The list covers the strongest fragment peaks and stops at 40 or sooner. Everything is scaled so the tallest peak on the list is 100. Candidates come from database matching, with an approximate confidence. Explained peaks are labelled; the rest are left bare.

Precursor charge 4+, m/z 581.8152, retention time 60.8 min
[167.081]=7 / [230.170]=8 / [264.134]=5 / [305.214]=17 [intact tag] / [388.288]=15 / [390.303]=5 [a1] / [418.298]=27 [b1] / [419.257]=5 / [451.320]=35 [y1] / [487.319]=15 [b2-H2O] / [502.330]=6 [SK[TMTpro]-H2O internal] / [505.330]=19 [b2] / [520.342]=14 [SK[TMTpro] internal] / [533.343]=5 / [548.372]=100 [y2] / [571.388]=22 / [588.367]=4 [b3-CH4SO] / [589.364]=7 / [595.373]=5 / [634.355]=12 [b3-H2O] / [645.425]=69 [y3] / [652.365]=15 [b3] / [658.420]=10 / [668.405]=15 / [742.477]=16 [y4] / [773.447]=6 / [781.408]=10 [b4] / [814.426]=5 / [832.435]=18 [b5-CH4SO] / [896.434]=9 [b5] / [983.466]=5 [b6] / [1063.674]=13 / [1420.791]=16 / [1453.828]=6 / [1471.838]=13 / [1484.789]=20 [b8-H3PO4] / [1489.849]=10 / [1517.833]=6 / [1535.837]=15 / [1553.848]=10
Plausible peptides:
  [TMTpro]-LSM[Oxidation]EDSK[TMTpro]S[Phospho]PPPK[TMTpro] (confident, 98%)
Modifications: a TMTpro tag on the N-terminus, oxidation on M3, a TMTpro tag on K7, phosphorylation on S8 and a TMTpro tag on K12 | Calculated monoisotopic mass: 2323.2316 Da | Mass error: +0.0 ppm | Matched intensity: 67% | Cleavages seen: 10 of 11 | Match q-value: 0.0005 | Protein: Regulation of nuclear pre-mRNA domain-containing protein 1B (Rprd1b, Q9CSU0) | Location: 127-138 | Observed mass: 2323.232 Da | Order not shown by the fragments: K7-S8

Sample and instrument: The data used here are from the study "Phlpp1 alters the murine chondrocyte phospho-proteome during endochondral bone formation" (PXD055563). The sample analysed here came from Mus musculus. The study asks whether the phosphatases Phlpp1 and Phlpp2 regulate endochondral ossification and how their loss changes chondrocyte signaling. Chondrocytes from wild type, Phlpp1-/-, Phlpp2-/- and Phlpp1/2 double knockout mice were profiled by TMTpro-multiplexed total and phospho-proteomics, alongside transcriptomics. The sample: material: chondrocytes; extract: phosphopeptide enriched (Fe-NTA); fraction: 02. Cleaved with trypsin. The data come from Orbitrap Fusion Lumos.